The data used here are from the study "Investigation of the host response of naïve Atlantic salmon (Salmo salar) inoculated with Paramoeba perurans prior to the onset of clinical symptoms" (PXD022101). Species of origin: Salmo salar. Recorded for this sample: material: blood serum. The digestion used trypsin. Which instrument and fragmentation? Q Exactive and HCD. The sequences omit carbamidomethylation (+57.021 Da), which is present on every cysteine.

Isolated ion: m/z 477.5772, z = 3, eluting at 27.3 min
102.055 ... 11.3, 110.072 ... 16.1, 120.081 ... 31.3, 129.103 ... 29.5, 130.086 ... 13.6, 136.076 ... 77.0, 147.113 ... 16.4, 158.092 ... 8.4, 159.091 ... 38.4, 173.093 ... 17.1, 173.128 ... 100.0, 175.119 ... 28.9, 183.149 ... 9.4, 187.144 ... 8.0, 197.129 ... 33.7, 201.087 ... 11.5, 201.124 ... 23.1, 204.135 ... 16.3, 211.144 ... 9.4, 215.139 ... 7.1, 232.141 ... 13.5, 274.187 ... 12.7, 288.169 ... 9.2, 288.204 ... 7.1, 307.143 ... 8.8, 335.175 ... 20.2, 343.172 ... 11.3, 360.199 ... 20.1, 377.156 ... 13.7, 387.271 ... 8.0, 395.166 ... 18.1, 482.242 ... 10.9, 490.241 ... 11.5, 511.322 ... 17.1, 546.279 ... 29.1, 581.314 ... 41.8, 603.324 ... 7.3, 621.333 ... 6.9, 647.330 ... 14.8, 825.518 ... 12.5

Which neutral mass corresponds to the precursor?
Mass (neutral) 1429.710 Da, computed as (m/z − 1.00728) × 3.

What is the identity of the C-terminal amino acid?
It is arginine (R).

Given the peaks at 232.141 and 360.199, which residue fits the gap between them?
The interval measures 128.058 and matches glutamine (Q), residue mass 128.059.

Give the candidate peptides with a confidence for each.
EQHIIYTWQGR
ID confidence: 99%

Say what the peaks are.
Imm-Y	136.08
Imm-W	159.09
y4	546.28
y1	175.12
y3	360.20
b3	395.17
Imm-H	110.07
y5	647.33
b3-H2O	377.16
y2	232.14
b4-H2O	490.24
a1	102.06
y3-NH3	343.17
y1-NH3	158.09
b5-H2O	603.32
b5	621.33

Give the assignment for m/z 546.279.
m/z 546.279 = y4; the last 4 residues (WQGR), charge 1+.

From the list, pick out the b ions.
b3 and b5.

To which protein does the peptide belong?
Gelsolin (LOC106584171, A0A1S3PAL0), residues 429 to 439.